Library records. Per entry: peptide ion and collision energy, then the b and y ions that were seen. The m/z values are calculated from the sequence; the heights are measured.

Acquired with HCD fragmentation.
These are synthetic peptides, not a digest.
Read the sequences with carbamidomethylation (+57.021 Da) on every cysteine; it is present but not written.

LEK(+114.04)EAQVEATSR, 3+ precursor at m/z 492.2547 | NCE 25
175.119	50	y1
243.134	130	b2
262.151	60	y2
331.677	50	y6(2+)
343.179	50	b5(2+)
363.199	180	y3
407.209	160	b6(2+)
431.225	20	y8(2+)
434.236	769	y4
456.743	100	b7(2+)
521.264	30	b8(2+)
563.278	999	y5
614.314	70	b4
616.815	200	y10(2+)
662.347	480	y6
681.336	50	y11(2+)
685.352	100	b5
813.410	460	b6
912.479	120	b7

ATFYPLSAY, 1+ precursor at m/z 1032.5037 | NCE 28
182.081	40	y1
320.160	100	b3
340.150	80	y3
453.234	20	y4
483.224	80	b4
550.287	999	y5
580.277	60	b5
693.361	60	b6
713.350	140	y6
780.393	40	b7
851.430	40	b8

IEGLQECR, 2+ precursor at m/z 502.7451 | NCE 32
175.119	40	y1
243.134	260	b2
296.629	20	y4(2+)
300.155	160	b3
335.150	130	y2
353.171	10	y5(2+)
464.192	120	y3
592.251	260	y4
705.335	60	y5
762.356	999	y6
891.399	370	y7

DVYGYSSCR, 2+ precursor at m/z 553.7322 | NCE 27
175.119	30	y1
215.103	360	b2
335.150	30	y2
336.642	60	y5(2+)
378.166	70	b3
422.182	130	y3
435.187	100	b4
446.685	430	y7(2+)
496.219	20	y8(2+)
509.214	519	y4
598.251	10	b5
672.277	380	y5
729.298	999	y6
892.362	799	y7

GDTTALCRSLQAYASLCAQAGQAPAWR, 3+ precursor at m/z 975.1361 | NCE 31
175.119	210	y1
361.198	100	y2
446.188	20	b5
529.288	999	y4
538.264	10	b10(2+)
559.272	10	b6
600.325	430	y5
602.293	70	b11(2+)
608.288	20	y11(2+)
637.812	230	b12(2+)
708.346	10	y13(2+)
719.343	110	b13(2+)
728.384	130	y6
754.862	80	b14(2+)
785.405	829	y7
798.378	80	b15(2+)
856.442	689	y8
875.404	50	b8
962.436	50	b9
984.501	370	y9
1055.538	380	y10
1070.001	20	b20(2+)
1075.520	150	b10
1198.060	20	b23(2+)
1203.579	230	b11
1215.569	450	y11
1239.610	30	y22(2+)
1274.616	180	b12
1328.653	80	y12
1415.685	160	y13
1437.679	110	b13
1486.722	60	y14
1508.716	120	b14
1595.748	50	b15
1708.832	50	b16

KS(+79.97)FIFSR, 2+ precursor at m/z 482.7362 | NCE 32
175.119	185	y1
262.151	119	y2
296.101	76	b2
409.219	402	y3
522.303	391	y4
669.372	999	y5
836.370	87	y6

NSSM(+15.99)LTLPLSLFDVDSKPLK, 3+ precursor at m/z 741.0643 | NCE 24
147.113	30	y1
202.082	430	b2
289.114	70	b3
357.250	110	y3
393.740	20	y7(2+)
436.150	120	b4
451.253	20	y8(2+)
485.345	20	y4
524.787	70	y9(2+)
549.234	80	b5
572.377	80	y5
581.329	30	y10(2+)
624.845	60	y11(2+)
650.281	40	b6
687.404	90	y6
729.914	849	y13(2+)
763.365	80	b7
786.472	450	y7
836.980	999	y15(2+)
893.522	729	y16(2+)
901.499	150	y8
967.039	460	y17(2+)
973.502	10	b9
1010.555	460	y18(2+)
1048.567	170	y9
1054.071	40	y19(2+)
1161.651	40	y10
1248.683	80	y11
1361.767	10	y12
1458.820	140	y13